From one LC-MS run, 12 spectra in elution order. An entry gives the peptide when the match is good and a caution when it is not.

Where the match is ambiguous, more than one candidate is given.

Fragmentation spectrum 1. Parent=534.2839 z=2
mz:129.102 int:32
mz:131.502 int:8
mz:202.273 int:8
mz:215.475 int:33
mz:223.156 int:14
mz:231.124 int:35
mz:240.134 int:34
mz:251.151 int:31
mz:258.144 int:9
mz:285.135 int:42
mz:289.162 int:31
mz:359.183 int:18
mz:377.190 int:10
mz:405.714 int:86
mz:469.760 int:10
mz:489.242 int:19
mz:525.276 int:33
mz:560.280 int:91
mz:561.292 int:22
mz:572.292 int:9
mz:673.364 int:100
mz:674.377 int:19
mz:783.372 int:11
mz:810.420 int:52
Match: EKHLAAENR, probability 0.98
Labelled peaks: 223.16 internal-HL-CO; 240.13 b2-H2O; 251.15 internal-HL; 258.14 b2; 289.16 y2; 377.19 b3-H2O; 405.71 y7^2; 469.76 y8^2; 489.24 y4; 525.28 parent-H2O^2; 560.28 y5; 673.36 y6; 810.42 y7

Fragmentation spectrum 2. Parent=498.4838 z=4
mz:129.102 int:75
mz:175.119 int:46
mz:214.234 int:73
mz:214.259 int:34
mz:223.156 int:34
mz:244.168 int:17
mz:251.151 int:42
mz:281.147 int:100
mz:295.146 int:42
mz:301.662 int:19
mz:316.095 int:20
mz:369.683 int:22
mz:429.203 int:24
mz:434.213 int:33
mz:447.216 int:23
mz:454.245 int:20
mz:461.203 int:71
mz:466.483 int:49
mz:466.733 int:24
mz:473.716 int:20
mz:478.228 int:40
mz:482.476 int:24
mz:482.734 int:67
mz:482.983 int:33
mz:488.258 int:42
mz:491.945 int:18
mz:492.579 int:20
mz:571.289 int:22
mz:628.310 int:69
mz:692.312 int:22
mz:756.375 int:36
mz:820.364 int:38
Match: HLNSHM[Oxidation]NALHQGM[Oxidation]QANR, probability 0.95
Labelled peaks: 175.12 y1; 223.16 a2; 251.15 b2; 295.15 b5^2; 434.21 b4-H2O; 461.20 b8^2; 488.26 y4; 571.29 y10^2; 628.31 y11^2; 692.31 y6; 756.38 y7-CH4SO; 820.36 y7

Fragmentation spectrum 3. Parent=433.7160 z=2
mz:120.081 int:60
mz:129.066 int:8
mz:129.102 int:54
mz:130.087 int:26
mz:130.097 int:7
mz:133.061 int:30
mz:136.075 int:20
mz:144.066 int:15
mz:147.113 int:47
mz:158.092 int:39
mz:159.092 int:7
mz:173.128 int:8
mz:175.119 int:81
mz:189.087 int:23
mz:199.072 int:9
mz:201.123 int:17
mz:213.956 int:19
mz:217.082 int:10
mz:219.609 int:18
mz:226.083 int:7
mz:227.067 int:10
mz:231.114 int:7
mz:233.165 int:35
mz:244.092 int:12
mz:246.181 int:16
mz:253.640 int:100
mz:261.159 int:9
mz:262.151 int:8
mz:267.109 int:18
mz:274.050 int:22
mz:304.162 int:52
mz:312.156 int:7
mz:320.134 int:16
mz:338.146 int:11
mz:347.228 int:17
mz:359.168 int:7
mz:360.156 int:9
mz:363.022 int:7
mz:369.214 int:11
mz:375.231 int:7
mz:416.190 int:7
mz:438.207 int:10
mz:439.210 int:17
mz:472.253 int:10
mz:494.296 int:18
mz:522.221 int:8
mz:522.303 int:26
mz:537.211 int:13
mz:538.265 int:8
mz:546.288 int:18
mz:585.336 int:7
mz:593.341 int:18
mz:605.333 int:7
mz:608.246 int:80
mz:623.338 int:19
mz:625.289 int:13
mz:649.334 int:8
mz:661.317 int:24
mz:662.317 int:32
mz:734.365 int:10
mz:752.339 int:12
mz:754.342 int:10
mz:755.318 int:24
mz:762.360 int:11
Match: DQEFTVK, probability 0.90
Labelled peaks: 120.08 F immonium; 129.10 y1-H2O; 130.09 y1-NH3; 147.11 y1; 226.08 b2-H2O; 227.07 b2-NH3; 244.09 b2; 246.18 y2; 347.23 y3; 494.30 y4; 605.33 y5-H2O; 623.34 y5; 734.37 y6-NH3

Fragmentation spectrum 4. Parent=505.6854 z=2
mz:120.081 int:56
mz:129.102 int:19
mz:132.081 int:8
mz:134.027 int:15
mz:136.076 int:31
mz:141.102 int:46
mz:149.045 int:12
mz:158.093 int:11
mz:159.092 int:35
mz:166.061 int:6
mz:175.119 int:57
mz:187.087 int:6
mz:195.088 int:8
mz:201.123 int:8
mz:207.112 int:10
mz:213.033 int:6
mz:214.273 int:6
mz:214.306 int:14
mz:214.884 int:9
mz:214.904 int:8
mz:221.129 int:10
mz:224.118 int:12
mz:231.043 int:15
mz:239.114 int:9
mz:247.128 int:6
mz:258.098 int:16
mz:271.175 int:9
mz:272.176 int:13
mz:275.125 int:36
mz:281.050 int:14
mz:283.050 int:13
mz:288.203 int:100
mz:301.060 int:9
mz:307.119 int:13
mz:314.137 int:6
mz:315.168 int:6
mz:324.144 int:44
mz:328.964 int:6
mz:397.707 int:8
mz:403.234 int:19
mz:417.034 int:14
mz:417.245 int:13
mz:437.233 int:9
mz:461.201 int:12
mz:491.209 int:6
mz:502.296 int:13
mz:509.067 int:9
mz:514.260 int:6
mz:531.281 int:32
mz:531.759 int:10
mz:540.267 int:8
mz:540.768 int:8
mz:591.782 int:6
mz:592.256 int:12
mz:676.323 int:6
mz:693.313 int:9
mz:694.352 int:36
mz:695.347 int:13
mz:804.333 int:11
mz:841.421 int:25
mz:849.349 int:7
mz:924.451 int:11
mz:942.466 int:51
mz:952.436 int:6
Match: no reliable match

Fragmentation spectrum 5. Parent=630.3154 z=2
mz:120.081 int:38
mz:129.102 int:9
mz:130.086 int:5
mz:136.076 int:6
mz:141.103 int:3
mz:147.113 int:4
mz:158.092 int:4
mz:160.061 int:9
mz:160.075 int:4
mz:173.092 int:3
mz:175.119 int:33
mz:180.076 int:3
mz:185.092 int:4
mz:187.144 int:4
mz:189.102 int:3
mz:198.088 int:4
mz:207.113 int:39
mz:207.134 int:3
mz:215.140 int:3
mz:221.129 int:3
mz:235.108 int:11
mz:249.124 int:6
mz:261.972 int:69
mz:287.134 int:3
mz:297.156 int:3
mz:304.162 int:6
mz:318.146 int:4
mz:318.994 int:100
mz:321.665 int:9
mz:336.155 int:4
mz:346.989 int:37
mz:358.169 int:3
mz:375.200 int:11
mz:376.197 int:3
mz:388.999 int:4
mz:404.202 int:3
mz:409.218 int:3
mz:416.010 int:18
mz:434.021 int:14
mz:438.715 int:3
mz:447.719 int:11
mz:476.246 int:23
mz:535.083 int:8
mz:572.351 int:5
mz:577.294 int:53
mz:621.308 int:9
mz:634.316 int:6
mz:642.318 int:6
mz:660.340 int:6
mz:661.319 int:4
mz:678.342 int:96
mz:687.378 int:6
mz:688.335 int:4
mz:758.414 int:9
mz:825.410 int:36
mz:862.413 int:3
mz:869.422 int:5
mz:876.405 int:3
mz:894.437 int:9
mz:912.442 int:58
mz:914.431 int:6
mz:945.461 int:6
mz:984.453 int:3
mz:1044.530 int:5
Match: unassigned

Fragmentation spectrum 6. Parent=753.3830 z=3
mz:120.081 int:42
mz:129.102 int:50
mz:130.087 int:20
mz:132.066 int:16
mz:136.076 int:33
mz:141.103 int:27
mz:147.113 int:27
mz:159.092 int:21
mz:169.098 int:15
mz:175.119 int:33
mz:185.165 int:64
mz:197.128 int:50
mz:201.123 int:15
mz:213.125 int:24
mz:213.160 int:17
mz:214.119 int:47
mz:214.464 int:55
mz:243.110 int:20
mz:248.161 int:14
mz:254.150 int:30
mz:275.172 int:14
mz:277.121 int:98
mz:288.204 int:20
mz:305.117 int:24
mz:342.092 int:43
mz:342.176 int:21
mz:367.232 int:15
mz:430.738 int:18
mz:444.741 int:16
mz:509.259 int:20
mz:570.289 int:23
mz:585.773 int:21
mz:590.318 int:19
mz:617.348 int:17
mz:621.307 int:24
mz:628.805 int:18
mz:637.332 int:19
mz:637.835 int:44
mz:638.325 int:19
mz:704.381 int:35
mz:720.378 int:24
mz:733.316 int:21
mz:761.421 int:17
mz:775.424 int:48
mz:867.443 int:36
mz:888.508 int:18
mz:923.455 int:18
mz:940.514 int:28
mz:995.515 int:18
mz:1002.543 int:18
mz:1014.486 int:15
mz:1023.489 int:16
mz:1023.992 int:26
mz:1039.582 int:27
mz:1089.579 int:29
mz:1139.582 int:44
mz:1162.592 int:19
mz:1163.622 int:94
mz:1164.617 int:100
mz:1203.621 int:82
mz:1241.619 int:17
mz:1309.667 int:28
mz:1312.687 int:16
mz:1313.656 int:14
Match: unidentified

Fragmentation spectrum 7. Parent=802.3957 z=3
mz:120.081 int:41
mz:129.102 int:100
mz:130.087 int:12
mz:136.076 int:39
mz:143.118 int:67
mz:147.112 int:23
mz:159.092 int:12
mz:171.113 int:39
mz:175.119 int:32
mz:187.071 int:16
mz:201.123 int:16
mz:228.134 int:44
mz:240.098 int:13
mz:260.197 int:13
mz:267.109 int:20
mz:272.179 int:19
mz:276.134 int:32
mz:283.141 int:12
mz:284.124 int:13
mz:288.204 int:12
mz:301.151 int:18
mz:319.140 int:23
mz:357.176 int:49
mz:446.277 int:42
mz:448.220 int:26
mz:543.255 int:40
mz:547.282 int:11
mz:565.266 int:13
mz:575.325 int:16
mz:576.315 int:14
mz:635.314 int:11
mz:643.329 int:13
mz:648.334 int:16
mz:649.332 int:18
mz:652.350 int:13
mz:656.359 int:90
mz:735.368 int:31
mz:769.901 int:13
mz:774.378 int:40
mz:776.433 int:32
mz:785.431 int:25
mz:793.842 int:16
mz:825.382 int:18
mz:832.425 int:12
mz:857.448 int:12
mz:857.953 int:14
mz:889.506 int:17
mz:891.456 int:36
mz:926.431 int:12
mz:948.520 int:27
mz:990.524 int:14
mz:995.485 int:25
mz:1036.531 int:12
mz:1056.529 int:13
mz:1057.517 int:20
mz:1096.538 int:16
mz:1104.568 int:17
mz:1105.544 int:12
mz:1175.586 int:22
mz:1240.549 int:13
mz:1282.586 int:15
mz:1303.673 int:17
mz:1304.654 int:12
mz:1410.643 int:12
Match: no reliable match

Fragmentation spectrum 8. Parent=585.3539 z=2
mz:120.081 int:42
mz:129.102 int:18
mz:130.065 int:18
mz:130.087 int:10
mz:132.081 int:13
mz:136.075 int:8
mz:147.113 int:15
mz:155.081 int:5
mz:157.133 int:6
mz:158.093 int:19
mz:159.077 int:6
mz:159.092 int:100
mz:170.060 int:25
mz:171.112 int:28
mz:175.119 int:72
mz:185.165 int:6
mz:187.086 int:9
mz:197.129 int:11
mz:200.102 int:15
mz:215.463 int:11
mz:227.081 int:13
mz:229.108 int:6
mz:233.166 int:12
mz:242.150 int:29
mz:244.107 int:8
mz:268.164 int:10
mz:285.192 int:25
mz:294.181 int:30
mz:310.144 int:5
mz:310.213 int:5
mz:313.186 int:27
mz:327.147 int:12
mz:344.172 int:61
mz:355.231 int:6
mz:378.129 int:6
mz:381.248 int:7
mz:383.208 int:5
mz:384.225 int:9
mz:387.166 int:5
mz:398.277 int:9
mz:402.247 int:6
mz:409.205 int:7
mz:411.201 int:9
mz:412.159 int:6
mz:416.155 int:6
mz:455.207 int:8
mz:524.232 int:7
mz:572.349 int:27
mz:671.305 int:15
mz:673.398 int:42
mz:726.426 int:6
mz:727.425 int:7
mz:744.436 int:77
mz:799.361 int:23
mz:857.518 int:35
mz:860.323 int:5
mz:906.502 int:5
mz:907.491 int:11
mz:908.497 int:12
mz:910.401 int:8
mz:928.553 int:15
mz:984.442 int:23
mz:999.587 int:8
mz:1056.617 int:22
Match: not identified
Some peaks fit a peptide that may have been co-isolated: WGQGAFDDFK, charge 2, m/z 585.77; its peaks: 147.11 y1; 244.11 b2; 294.18 y2; 409.21 y3; 524.23 y4; 671.31 y5; 799.36 y7; 984.44 y9

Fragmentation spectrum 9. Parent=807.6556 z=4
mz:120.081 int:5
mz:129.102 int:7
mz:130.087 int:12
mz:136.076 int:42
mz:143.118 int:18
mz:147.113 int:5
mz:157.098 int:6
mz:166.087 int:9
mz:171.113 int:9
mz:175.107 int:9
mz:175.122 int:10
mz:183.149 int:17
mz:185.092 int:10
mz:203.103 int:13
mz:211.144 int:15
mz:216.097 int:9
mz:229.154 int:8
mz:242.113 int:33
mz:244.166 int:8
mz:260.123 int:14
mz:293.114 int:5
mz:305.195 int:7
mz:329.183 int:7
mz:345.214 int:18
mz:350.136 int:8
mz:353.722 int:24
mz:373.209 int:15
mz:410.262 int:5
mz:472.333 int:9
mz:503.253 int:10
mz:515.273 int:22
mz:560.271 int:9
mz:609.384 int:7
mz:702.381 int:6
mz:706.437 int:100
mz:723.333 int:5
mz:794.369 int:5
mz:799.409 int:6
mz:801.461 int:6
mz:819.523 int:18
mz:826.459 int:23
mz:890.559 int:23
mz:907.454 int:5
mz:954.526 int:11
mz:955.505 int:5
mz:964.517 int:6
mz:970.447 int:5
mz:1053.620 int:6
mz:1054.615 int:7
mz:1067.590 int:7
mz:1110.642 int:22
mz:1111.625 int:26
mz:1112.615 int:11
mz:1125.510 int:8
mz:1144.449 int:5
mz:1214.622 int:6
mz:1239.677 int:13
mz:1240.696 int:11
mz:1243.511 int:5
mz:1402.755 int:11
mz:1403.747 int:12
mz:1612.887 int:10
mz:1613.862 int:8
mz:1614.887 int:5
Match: unknown

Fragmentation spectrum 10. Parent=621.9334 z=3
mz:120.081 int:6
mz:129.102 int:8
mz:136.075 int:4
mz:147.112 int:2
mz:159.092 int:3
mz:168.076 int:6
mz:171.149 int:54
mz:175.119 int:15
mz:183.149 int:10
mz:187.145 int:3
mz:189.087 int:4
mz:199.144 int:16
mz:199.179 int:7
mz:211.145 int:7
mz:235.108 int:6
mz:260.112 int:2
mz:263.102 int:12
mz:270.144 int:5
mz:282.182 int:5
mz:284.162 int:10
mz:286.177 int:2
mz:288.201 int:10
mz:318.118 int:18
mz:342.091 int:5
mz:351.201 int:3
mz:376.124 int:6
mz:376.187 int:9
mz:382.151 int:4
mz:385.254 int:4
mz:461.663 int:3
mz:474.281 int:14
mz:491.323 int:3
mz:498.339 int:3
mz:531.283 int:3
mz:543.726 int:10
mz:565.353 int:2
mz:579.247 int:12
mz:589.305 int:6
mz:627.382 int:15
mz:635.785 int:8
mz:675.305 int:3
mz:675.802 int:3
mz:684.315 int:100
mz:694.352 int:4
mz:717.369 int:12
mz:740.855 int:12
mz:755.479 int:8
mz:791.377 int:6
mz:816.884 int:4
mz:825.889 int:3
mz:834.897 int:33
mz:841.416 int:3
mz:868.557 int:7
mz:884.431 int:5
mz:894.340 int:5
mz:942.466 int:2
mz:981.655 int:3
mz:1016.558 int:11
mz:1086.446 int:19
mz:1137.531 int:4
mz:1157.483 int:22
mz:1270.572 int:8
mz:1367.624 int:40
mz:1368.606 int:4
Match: no reliable match

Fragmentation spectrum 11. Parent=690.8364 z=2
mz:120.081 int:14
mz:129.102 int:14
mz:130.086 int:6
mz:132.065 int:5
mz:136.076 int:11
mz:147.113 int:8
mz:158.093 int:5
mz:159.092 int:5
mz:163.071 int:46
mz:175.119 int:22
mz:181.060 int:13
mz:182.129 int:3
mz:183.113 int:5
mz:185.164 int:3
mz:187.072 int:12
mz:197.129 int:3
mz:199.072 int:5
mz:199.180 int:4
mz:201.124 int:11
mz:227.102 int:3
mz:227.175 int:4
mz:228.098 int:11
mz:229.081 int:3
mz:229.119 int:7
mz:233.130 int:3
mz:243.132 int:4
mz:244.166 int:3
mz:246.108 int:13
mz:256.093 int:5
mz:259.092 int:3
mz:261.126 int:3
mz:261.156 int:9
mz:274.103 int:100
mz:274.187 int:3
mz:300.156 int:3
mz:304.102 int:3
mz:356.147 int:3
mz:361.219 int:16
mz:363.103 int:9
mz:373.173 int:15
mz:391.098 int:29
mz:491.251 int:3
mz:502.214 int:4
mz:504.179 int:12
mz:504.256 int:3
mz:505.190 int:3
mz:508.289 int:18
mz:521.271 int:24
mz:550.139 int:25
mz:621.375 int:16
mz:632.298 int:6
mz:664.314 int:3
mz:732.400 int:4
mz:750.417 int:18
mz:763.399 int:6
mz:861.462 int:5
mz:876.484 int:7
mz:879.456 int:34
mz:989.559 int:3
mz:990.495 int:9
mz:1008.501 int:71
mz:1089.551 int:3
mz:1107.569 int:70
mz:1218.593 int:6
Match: unassigned

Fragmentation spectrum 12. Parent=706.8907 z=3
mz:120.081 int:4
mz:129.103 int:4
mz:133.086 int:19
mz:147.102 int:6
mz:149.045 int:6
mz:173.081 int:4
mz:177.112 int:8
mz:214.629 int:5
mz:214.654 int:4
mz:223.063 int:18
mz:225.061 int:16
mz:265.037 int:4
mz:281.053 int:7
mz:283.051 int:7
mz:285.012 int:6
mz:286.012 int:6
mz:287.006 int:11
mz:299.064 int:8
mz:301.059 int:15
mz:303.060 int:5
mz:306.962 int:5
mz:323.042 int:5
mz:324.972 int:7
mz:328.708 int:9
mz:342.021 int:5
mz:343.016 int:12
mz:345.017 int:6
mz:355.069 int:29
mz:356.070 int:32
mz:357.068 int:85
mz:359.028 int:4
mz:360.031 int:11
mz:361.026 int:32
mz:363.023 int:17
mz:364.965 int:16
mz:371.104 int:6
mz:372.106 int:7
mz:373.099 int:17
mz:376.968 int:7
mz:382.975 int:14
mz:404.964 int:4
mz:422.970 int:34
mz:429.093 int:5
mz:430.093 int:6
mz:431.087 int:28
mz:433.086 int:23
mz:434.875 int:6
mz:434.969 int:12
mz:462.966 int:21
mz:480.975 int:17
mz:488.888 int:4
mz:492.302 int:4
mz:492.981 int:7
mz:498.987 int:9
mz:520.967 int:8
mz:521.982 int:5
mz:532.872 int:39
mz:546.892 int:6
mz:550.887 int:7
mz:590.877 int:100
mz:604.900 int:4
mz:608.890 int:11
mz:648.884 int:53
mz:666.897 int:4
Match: unidentified

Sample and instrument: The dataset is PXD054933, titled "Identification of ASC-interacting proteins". Sample: Mus musculus. Sample details: material: bone marrow-derived macrophages; genotype: wild type; treatment: LPS plus ATP; dose: LPS 500 ng/mL, ATP 5 mM; extract: anti-ASC immunoprecipitation. The enzyme used for digestion was trypsin. Tandem mass spectra were obtained on Q Exactive HF by means of HCD fragmentation.